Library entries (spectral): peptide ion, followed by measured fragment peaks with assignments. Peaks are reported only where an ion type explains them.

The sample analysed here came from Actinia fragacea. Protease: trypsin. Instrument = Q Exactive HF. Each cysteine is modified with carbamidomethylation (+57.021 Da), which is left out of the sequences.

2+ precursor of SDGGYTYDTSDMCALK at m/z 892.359
129.102:129 [y1-H2O]
130.086:109 [y1-NH3]
136.075:705 [imm(Y)]
147.112:191 [y1]
203.066:100 [b2]
237.123:165 [internal-YT-CO]
260.087:86 [b3]
260.196:102 [y2]
265.118:136 [internal-YT]
278.113:97 [internal-GGY]
299.098:131 [b4-H2O]
317.109:357 [b4]
331.233:134 [y3]
379.160:163 [internal-GGYT]
435.151:171 [internal-TSDM]
462.160:106 [b5-H2O]
491.262:167 [y4]
563.207:198 [b6-H2O]
622.302:204 [y5]
737.328:181 [y6]
824.361:272 [y7]
925.412:461 [y8]
1022.431:78 [y9-H2O]
1040.436:999 [y9]
1203.500:857 [y10]
1286.530:80 [y11-H2O]
1304.545:872 [y11]
1467.603:124 [y12]
Estimated confidence: 99%

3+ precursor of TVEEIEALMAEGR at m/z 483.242
102.055:189 [imm(E)]
104.053:385 [imm(M)]
158.092:82 [y1-NH3]
173.128:533 [a2]
175.118:191 [y1]
201.123:386 [b2]
232.140:409 [y2]
243.133:168 [internal-EI]
259.091:201 [internal-EE]
361.182:293 [y3]
432.219:782 [y4]
459.207:177 [b4]
554.280:87 [b5-H2O]
563.258:999 [y5]
676.343:165 [y6]
701.328:72 [b6]
747.377:173 [y7]
754.357:83 [b7-H2O]
876.424:84 [y8]
Estimated confidence: 99%

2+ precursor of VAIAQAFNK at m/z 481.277
101.071:92 [imm(Q)]
120.081:639 [imm(F)]
129.102:515 [y1-H2O]
130.086:132 [y1-NH3]
143.118:805 [a2]
147.112:229 [y1]
157.133:260 [internal-AI-CO]
171.112:753 [b2]
185.128:209 [internal-AI]
200.103:182 [internal-AQ]
219.112:49 [internal-AF]
244.128:90 [y2-NH3]
261.155:309 [y2]
271.139:189 [internal-AQA]
284.196:155 [b3]
313.186:100 [internal-IAQ]
384.223:90 [internal-AIAQ]
390.212:62 [y3-H2O]
408.223:302 [y3]
418.207:62 [internal-AQAF]
479.260:354 [y4]
590.290:171 [y5-NH3]
607.317:288 [y5]
661.328:77 [y6-NH3]
678.354:999 [y6]
791.438:600 [y7]
862.475:359 [y8]
Estimated confidence: 99%

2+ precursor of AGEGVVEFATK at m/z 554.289
101.071:171 [a2]
102.055:427 [imm(E)]
120.081:147 [imm(F)]
129.066:464 [b2]
129.102:313 [y1-H2O]
130.086:94 [y1-NH3]
147.112:269 [y1]
244.092:266 [internal-GEG]
248.160:188 [y2]
258.108:152 [b3]
315.129:315 [b4]
319.197:174 [y3]
386.202:260 [a5]
414.196:74 [b5]
466.265:331 [y4]
509.763:78 [y10-H2O++]
518.772:74 [y10++]
545.282:120 [prec-H2O++]
577.295:77 [y5-H2O]
595.307:387 [y5]
694.374:999 [y6]
793.448:282 [y7]
850.465:649 [y8]
1036.530:116 [y10]
Estimated confidence: 99%

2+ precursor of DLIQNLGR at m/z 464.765
101.071:40 [imm(Q)]
143.117:28 [internal-LG-CO]
171.112:34 [internal-LG]
175.119:96 [y1]
201.123:999 [a2]
215.113:32 [y2-NH3]
229.117:454 [b2]
232.140:112 [y2]
242.149:70 [internal-IQ]
243.108:39 [internal-QN]
294.164:32 [y5++]
328.197:37 [y3-NH3]
342.198:35 [b3]
345.223:92 [y3]
350.707:35 [y6++]
356.191:32 [internal-IQN]
442.239:68 [y4-NH3]
459.265:476 [y4]
570.296:273 [y5-NH3]
587.323:960 [y5]
683.381:28 [y6-NH3]
700.407:638 [y6]
Estimated confidence: 99%

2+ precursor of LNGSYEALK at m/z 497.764
129.102:228 [y1-H2O]
130.086:146 [y1-NH3]
136.075:315 [imm(Y)]
147.112:321 [y1]
172.071:50 [internal-NG]
200.139:163 [a2]
211.107:362 [b2-NH3]
228.134:321 [b2]
242.185:38 [y2-H2O]
251.101:38 [internal-SY]
260.196:242 [y2]
285.155:43 [b3]
290.112:42 [internal-GSY-H2O]
293.112:156 [internal-YE]
308.123:38 [internal-GSY]
331.233:331 [y3]
364.149:160 [internal-YEA]
380.143:35 [internal-SYE]
437.165:54 [internal-GSYE]
442.265:63 [y4-H2O]
451.178:32 [internal-SYEA]
460.275:210 [y4]
623.337:373 [y5]
710.367:144 [y6]
718.302:45 [b7-NH3]
749.379:36 [y7-H2O]
767.391:999 [y7]
864.408:563 [y8-NH3]
881.433:733 [y8]
Estimated confidence: 99%